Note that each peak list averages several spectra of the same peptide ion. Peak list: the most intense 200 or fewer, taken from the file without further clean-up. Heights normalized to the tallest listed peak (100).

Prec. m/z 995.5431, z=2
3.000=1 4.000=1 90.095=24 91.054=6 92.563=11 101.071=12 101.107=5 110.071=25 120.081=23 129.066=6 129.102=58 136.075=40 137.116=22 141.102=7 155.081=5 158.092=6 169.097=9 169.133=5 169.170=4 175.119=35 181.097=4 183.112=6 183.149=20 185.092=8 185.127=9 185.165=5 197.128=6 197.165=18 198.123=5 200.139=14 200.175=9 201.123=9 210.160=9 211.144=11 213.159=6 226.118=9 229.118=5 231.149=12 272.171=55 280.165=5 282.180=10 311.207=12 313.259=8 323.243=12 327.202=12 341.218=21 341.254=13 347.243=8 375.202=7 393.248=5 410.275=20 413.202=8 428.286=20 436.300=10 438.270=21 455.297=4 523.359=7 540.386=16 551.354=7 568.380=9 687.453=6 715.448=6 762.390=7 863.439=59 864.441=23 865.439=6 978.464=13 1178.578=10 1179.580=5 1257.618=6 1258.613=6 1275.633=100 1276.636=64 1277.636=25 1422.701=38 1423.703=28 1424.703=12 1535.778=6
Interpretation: KVLNIFPSIDTGVCAASVR
Conf.: secure
Molecular formula: C88H148N24O26S
Bond coverage: 9 of 18
Protein: Thiol peroxidase (tpx, P0A862)
Taxon: Escherichia coli
Fragment ions:
  175.119 y1
  762.390 y8
  863.439 y9
  978.464 y10
  1178.578 y12
  1275.633 y13
  1422.701 y14
  1535.778 y15
  341.254 b3
  455.297 b4
  568.380 b5
  715.448 b6
  158.092 y1-NH3
  1257.618 y13-H2O
  210.160 b2-H2O
  211.144 b2-NH3
  323.243 b3-H2O
  438.270 b4-NH3
  551.354 b5-NH3
  101.107 a1
  200.175 a2
  313.259 a3
  540.386 a5
  687.453 a6
  183.112 internal SI-H2O
  185.092 internal PS
  185.165 internal VL-CO
  201.123 internal SI
  213.159 internal VL
  229.118 internal ID
  327.202 internal VLN
  341.218 internal LNI
  375.202 internal NIF
  413.202 internal PSID
  120.081 immonium F
  864.441 y9 isotope
  865.439 y9 2nd isotope
  1179.580 y12 isotope
  1258.613 y13-H2O isotope
  1276.636 y13 isotope
  1277.636 y13 2nd isotope
  1423.703 y14 isotope
  1424.703 y14 2nd isotope

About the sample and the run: The biological source of the sample is Escherichia coli. The spectra were recorded with HCD fragmentation.